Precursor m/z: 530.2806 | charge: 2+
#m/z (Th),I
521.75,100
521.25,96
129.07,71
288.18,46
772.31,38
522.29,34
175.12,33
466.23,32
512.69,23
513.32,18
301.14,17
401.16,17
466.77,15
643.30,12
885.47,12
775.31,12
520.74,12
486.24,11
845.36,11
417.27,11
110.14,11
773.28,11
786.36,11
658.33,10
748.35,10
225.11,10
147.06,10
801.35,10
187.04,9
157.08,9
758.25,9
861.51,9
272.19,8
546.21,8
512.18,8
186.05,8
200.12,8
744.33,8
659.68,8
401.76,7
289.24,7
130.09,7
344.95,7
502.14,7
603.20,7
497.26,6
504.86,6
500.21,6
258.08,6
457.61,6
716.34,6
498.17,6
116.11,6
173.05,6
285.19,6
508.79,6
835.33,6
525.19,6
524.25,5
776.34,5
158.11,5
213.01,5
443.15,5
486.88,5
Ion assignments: 157.08 [y(1)-H2O] | 175.12 [y(1)] | 285.19 [b(2)] | 288.18 [y(2)] | 417.27 [y(3)] | 466.23 [y(7)(2+)] | 486.24 [a(4)] | 497.26 [b(4)-NH3] | 521.75 [prec-H2O(2+)] | 546.21 [y(4)] | 643.30 [b(5)] | 744.33 [a(6)] | 772.31 [b(6)] | 773.28 [b(6) 13C] | 775.31 [y(6)] | 776.34 [y(6) 13C] | 885.47 [b(7)]
Matches:
1) QRTQEELR - confident
Mods: none | Chemical formula: C42H74N16O16 | Monoisotopic mass: 1058.5469 Da | Error: -0.2 ppm | Backbone bonds with an ion: 6 of 7 | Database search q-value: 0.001 | Observed mass: 1058.547 Da

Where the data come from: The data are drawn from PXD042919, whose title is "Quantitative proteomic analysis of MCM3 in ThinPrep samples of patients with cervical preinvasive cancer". Derived from Homo sapiens. Digestion protease: trypsin. Fragment tolerance: 0.5 m/z.